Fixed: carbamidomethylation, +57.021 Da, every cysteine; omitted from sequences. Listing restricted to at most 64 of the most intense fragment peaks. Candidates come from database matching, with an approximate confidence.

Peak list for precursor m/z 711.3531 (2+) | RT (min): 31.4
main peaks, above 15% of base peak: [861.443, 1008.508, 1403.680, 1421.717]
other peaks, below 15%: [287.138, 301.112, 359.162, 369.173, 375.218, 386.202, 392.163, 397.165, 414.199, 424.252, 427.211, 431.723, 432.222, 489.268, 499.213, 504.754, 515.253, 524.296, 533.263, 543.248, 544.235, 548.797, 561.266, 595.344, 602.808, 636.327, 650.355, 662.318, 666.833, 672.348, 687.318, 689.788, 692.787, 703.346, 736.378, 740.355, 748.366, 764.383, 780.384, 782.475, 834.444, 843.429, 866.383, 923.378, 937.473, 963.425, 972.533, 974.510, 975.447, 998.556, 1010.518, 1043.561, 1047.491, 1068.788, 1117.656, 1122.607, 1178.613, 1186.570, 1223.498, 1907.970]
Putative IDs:
* QDGLFPQNFVEK (99%)
Formula: C65H96N16O20
Calculated mass: 1420.6987 Da
Error: -4.9 ppm
Matched intensity: 48%
Ion assignments: 861.44 y7, 1008.51 y8, 1178.61 y10, 843.43 y7-H2O, 504.75 y8++, 543.25 b5-H2O, 397.17 b4-NH3, 414.20 b4, 561.27 b5, 636.33 y5, 301.11 b3, 386.20 a4, 764.38 y6, 375.22 y3, 544.24 b5-NH3, 1047.49 b9

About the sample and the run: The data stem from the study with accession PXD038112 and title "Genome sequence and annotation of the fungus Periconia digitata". This one is from Periconia digitata. Sample details: strain: Y3 (CNCM I-4278); material: mycelium. The sample was digested using trypsin. The mass spectrometer used for acquisition was timsTOF Pro.